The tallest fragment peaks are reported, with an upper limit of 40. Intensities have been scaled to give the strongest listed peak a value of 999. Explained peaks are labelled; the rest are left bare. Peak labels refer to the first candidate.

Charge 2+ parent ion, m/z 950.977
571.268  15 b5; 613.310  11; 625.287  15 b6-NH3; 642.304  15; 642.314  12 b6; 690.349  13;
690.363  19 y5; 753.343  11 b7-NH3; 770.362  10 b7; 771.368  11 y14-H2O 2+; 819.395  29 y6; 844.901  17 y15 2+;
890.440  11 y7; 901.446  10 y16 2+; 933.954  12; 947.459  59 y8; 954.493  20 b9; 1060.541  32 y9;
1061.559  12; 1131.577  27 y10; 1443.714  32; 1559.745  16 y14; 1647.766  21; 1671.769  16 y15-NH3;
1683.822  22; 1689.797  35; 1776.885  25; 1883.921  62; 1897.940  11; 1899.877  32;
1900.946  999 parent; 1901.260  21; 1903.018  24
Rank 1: VIEDNAQAIGAEWNDKK
How sure: 99%
Modified residues: none
Molecular formula: C82H129N23O29
Calculated mass: 1899.9327 Da
Matched intensity: 79%
Cleavages seen: 11 of 16
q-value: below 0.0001
Source protein: DegT/DnrJ/EryC1/StrS family aminotransferase (D1632_03530, A0A3M7LEC1)
Position in protein: 157-173
Residues the ladder does not order: D4-N5, W13-K17

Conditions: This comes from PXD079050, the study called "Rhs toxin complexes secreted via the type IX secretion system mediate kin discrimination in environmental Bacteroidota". Sampled organism(s): Chryseobacterium nematophagum. Sample conditions: material: culture supernatant (secreted proteins); time: overnight culture; extract: TCA precipitation. The digest was prepared with trypsin. Spectrometer: timsTOF HT.